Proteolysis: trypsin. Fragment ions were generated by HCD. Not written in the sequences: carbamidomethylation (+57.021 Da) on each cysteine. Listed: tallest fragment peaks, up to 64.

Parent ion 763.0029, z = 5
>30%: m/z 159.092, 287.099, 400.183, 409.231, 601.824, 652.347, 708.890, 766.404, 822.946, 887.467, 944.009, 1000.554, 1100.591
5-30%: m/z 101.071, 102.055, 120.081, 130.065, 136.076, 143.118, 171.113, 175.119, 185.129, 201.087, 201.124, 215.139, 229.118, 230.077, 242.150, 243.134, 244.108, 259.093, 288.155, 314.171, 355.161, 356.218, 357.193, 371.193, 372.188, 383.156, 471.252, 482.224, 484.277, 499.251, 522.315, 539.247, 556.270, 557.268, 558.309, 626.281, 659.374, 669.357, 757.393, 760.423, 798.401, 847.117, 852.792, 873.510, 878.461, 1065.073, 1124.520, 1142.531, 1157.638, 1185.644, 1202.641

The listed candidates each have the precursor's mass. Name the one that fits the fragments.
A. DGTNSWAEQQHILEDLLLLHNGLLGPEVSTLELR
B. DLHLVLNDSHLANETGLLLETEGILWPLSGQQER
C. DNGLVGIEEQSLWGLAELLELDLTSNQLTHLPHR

Option: C; peptide: DNGLVGIEEQSLWGLAELLELDLTSNQLTHLPHR. Looking at matched b and y ions, we get 2 for A, 2 for B and 28 for C.

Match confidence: 0.99
Explained peaks: 159.09 (immonium W); 766.40 (y13++); 887.47 (y15++); 409.23 (y3+); 822.95 (y14++); 944.01 (y16++); 287.10 (b3+); 652.35 (y11++); 400.18 (b4+); 708.89 (y12++); 1000.55 (y17++); 1100.59 (y19++); 601.82 (y10++); 499.25 (b5+); 230.08 (b2+); 1065.07 (y18++); 102.06 (immonium E); 201.09 (internal-AE); 143.12 (internal-GL-CO); 244.11 (internal-WG); 243.13 (internal-IE); 372.19 (a4+); 171.11 (internal-GL); 314.17 (internal-LAE); 175.12 (y1+); 1185.64 (y21++); 669.36 (b7+); 760.42 (y6+); 522.32 (y4+); 215.14 (internal-LT); 357.19 (internal-LWG); 878.46 (y15-H2O++); 659.37 (y5+); 383.16 (b4-NH3+); 371.19 (internal-GLAE); 1124.52 (b11-H2O+); 242.15 (internal-QL); 482.22 (b5-NH3+); 1142.53 (b11+); 539.25 (b6-NH3+); 201.12 (internal-SL); 229.12 (internal-LD); 556.27 (b6+); 852.79 (y22+++); 757.39 (y13-H2O++); 1202.64 (y10+); 558.31 (y9++); 798.40 (b8+); 356.22 (internal-ELL); 185.13 (internal-LA); 259.09 (internal-EE); 101.07 (immonium Q); 873.51 (y7+)